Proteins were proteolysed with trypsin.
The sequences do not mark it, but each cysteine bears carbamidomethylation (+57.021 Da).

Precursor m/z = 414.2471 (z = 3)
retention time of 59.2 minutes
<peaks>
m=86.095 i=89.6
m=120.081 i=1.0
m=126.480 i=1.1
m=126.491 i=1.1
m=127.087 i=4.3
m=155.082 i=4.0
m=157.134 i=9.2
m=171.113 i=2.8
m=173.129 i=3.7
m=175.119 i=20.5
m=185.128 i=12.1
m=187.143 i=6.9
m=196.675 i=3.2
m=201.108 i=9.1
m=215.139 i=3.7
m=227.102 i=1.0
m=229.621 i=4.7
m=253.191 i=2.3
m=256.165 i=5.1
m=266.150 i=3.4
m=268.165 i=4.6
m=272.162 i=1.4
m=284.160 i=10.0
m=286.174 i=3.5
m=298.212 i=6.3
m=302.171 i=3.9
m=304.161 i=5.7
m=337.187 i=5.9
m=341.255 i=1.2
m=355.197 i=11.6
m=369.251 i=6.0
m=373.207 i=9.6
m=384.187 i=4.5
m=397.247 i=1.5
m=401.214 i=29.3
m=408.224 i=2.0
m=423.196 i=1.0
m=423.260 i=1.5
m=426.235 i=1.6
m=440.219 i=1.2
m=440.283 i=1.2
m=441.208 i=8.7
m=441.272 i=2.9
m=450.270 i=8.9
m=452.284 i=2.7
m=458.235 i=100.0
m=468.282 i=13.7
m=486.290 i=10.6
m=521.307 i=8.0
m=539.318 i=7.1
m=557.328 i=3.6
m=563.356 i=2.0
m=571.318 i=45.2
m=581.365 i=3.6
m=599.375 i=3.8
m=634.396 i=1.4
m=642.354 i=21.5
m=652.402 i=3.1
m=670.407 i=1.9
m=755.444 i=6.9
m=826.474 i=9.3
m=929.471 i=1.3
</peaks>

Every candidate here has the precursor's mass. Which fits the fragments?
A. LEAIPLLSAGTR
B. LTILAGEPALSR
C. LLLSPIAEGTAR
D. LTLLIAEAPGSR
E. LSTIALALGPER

E. b and y ions matched: 1 for A, 3 for B, 1 for C, 2 for D and 14 for E.

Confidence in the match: 99%
Identified fragments:
86.095  Imm-L/I
127.087  int. GP-CO
155.082  int. GP
157.134  int. IA-CO
171.113  int. LG
173.129  a(2)
175.119  y(1)
185.128  int. IA
187.143  int. TI-CO
201.108  y(3)^2
215.139  int. TI
227.102  int. PE
229.621  y(4)^2
256.165  int. ALA
268.165  int. LGP
284.160  b(3)-H2O
286.174  int. TIA
298.212  int. IAL
302.171  b(3)
304.161  y(2)
369.251  int. IALA
373.207  int. STIA
384.187  y(3)-NH3
397.247  b(4)-H2O
401.214  y(3)
441.208  y(4)-NH3
458.235  y(4)
468.282  b(5)-H2O
486.290  b(5)
571.318  y(5)
581.365  b(6)-H2O
599.375  b(6)
642.354  y(6)
652.402  b(7)-H2O
670.407  b(7)
755.444  y(7)
826.474  y(8)